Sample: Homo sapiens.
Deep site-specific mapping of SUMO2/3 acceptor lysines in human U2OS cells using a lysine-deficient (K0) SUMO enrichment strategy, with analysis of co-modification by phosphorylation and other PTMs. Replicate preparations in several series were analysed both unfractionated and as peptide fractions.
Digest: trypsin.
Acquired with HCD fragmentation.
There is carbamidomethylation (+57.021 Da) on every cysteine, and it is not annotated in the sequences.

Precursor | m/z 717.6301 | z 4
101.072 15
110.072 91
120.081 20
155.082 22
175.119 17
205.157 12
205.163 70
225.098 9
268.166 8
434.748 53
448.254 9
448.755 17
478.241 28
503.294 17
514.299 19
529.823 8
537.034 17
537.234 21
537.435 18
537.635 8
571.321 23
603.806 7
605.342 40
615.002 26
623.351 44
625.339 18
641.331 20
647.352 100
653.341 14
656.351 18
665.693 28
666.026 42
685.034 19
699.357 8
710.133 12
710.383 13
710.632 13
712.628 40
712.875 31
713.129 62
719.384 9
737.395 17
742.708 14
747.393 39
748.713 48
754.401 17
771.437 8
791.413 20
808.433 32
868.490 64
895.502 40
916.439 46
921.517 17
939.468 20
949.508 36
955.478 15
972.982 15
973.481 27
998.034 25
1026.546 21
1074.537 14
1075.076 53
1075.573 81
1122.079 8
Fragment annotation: 175.119 y(1) | 514.299 y(4) | 571.321 y(5) | 771.437 y(7) | 868.490 y(8) | 434.748 y(8)²⁺ | 625.339 y(11)²⁺ | 747.393 y(13)²⁺ | 949.508 y(17)²⁺ | 998.034 y(18)²⁺ | 665.693 y(18)³⁺ | 1026.546 y(19)²⁺ | 1075.076 y(20)²⁺ | 478.241 b(5) | 719.384 b(7) | 713.129 precursor-H2O⁴⁺ | 268.166 int(PGL) | 101.072 imm(Q) | 110.072 imm(H) | 120.081 imm(F) | 666.026 y(18)³⁺ iso1 | 1075.573 y(20)²⁺ iso1
Ranking:
- (ac)-HGGLALQPGPPGLHPFPFHPSLGPLER (very likely, 90%)
Modified residues: acetylation on the N-terminus; Molecular formula: C135H199N37O33; Calculated mass: 2866.5031 Da; Error: -4.1 ppm; Matched intensity: 44%; Bonds covered: 12 of 26; Protein: Atrophin-1 (ATN1, P54259); Residues: 974-1000; Taxon: Homo sapiens; Order not fixed by the main ion series: H1-A5, L6-Q7, P11-H14, P15-F16, P17-H19, S21-L22, P24-E26